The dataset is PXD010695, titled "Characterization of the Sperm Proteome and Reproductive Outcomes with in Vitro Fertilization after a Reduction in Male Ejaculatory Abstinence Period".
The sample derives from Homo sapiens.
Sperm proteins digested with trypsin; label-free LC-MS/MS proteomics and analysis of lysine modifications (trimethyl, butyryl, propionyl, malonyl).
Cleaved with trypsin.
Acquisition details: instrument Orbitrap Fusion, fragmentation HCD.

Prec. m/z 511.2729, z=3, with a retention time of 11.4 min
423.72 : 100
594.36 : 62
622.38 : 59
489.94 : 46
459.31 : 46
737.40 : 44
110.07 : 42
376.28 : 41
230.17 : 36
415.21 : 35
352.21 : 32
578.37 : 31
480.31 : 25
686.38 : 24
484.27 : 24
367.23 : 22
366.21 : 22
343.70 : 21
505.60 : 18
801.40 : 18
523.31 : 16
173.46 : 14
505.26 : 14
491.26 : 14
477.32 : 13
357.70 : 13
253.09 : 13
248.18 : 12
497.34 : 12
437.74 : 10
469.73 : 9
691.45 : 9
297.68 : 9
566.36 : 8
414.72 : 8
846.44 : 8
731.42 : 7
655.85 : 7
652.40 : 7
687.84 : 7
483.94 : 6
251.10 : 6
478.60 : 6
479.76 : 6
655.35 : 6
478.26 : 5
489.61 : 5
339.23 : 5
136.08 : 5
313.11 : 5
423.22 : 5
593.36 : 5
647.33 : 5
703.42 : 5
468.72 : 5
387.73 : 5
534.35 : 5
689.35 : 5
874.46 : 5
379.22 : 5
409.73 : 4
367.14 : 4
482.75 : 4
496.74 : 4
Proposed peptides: {"[+229.1629]-HLNHDYM[+15.9949]K[+229.1629]": "99%"}
Formula: C62[13C]8H108N16[15N]2O18S | Precursor error: -3.3 ppm | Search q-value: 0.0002 | Source protein: Protein Niban 1 (NIBAN1, Q9BZQ8) | Location: 197-204 | Organism: Homo sapiens | Order taken from the database: none
Fragment matches:
- b5++, 423.72
- b3, 594.36
- y3-CH4SO, 622.38
- prec-CH4SO+++, 489.94
- y2-CH4SO, 459.31
- y4-CH4SO, 737.40
- H immonium, 110.07
- y1, 376.28
- whole tag, 230.17
- b5-NH3++, 415.21
- b2, 480.31
- y3, 686.38
- b1, 367.23
- b4++, 366.21
- prec-NH3+++, 505.60
- y4, 801.40
- y2, 523.31
- b6++, 505.26
- b4-NH3++, 357.70
- internal HD, 253.09
- y5-CH4SO++, 437.74
- y5++, 469.73
- b3++, 297.68
- a3, 566.36
- b5-H2O++, 414.72
- b5, 846.44
- b4, 731.42
- a1, 339.23
- Y immonium, 136.08
- a4, 703.42
- y5-CH4SO, 874.46
- internal NHD, 367.14
- b6-NH3++, 496.74